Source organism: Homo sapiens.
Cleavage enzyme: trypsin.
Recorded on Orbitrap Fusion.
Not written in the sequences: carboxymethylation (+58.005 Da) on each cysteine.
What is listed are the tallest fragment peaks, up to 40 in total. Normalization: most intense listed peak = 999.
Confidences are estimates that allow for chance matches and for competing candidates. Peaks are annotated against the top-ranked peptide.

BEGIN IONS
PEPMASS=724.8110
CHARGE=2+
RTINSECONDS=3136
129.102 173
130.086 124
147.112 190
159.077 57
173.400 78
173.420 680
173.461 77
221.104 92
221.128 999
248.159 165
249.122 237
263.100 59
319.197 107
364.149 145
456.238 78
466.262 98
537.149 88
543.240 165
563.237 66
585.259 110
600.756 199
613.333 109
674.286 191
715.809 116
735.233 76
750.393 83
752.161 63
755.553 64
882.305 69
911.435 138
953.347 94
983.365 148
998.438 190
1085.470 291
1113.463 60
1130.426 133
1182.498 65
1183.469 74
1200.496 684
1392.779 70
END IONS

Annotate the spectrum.
147.112: y_1 +K
248.159: y_2 +T
319.197: y_3 +A
466.262: y_4 +F
613.333: y_5 +F
750.393: y_6 +H
998.438: y_8 +SC
1085.470: y_9 +S
543.240: y_9^2
1200.496: y_10 +D
600.756: y_10^2
674.286: y_11^2 +F
249.122: b_2 +TF
364.149: b_3 +D
983.365: b_8
1130.426: b_9 +F
129.102: y_1-18
130.086: y_1-17
1182.498: y_10-18
221.128: a_2
715.809: precursor-18^2
263.100: FD internal

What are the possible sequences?
TFDSSCHFFATK (0.99)

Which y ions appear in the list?
y1, y2, y3, y4, y5, y6, y8, y9, y10 and y11.

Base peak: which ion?
The signal at m/z 221.128 is annotated a_2: the first 2 residues (TF), charge 1+, minus CO.

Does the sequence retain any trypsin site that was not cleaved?
No.